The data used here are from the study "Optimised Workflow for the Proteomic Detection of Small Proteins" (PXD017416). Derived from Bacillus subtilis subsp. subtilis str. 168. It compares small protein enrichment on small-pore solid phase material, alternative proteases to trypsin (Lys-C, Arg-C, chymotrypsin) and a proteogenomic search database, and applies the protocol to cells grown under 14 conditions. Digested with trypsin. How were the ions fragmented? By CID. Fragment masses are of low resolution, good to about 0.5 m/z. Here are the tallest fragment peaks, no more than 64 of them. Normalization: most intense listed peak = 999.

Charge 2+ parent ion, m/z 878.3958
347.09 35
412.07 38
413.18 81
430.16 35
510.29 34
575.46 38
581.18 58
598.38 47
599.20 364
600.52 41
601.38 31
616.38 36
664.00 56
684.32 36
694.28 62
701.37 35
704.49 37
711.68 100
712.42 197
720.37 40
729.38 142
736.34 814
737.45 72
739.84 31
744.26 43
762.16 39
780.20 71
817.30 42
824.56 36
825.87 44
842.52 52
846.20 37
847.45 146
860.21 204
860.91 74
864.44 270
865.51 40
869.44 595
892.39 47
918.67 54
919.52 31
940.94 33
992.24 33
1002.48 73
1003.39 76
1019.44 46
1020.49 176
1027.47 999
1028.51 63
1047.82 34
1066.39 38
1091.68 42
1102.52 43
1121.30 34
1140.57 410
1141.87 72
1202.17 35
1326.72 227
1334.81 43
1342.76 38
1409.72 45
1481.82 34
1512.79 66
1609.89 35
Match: QDGEWIYQPEYAEK
Match confidence: 0.99
Theoretical neutral mass: 1754.7788 Da | Explained intensity: 74% | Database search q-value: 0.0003 | Source protein: Uncharacterized EAL-domain containing protein YkuI (ykuI, O35014) | Taxon: Bacillus subtilis | Stretches of unproven order: Q1-D2, G3-E4, P9-E10, A12-K14
Explained peaks: y_3 347.09 | b_4-NH3 413.18 | b_4 430.16 | y_4 510.29 | b_5-H2O 598.38 | b_5-NH3 599.20 | b_5 616.38 | y_10++ 664.00 | a_6 701.37 | b_6-NH3 712.42 | b_6 729.38 | y_6 736.34 | y_6 iso1 737.45 | y_7-NH3 847.45 | y_7 864.44 | y_7 iso1 865.51 | prec-H2O++ 869.44 | b_7 892.39 | b_8-H2O 1002.48 | b_8-NH3 1003.39 | b_8 1020.49 | y_8 1027.47 | y_8 iso1 1028.51 | y_9 1140.57 | y_10 1326.72 | b_11 1409.72 | y_12 1512.79